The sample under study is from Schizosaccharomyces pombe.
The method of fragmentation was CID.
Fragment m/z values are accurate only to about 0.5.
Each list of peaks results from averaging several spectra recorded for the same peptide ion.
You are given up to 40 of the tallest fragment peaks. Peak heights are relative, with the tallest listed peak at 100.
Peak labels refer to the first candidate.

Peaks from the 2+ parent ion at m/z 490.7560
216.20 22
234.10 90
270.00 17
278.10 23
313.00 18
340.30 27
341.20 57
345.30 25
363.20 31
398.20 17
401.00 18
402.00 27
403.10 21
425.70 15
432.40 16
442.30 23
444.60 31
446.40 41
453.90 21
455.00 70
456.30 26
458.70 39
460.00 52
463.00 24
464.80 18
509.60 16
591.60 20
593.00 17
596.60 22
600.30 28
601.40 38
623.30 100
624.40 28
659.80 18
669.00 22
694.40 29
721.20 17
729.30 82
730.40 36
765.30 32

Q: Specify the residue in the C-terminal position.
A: K (lysine).

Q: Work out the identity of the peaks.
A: 216.20 [b2 or y2-H2O]; 234.10 [y2]; 270.00 [b3-NH3]; 363.20 [y3]; 600.30 [b6-H2O]; 623.30 [y5]; 624.40 [y5 M+1]; 694.40 [y6]; 729.30 [b7-H2O]; 730.40 [b7-H2O M+1]; 765.30 [y7]

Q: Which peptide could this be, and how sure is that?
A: {"QSAAFLESK": 0.99}

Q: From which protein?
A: Probable cystathionine gamma-synthase (SPBC15D4.09c, O74314), residues 98 to 106.

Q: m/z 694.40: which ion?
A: Identity of m/z 694.40: y6 - the last 6 residues (AFLESK), charge 1+.